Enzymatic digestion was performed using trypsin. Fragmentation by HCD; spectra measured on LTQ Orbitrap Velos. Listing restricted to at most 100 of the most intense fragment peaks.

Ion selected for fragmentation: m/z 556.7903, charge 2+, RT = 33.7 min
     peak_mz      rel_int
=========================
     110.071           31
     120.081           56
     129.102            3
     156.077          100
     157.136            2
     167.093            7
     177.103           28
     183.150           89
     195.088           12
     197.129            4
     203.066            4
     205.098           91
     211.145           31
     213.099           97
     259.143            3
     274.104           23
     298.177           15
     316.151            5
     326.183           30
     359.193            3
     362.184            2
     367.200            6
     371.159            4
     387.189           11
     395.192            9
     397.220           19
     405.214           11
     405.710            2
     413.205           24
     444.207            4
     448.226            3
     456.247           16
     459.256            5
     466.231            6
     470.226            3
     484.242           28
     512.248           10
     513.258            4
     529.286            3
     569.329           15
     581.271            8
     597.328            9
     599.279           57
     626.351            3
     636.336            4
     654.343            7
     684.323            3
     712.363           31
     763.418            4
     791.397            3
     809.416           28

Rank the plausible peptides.
FGVPLSDALGH
Probability: 99%
Next best: nothing close

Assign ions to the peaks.
H immonium 110.071
F immonium 120.081
y1+ 156.077
a2+ 177.103
int PL-CO 183.150
y2-H2O+ 195.088
int VP 197.129
int SD 203.066
b2+ 205.098
int PL 211.145
y2+ 213.099
int SDA 274.104
int PLS 298.177
int LSD 316.151
y3+ 326.183
int LSDA 387.189
y4+ 397.220
y8++ 405.214
int PLSD 413.205
int PLSDA 484.242
y5+ 512.248
y6-H2O+ 581.271
int PLSDAL 597.328
y6+ 599.279
y7+ 712.363
y8+ 809.416

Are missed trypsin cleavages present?
Zero missed sites.

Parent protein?
Uncharacterized protein (JK351_10500, A0A8T5C0N4), residues 82 to 92; it is shared, with other genes numbering 1.

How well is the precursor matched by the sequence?
The m/z should be 556.7904 in theory, so the error is -0.1 ppm.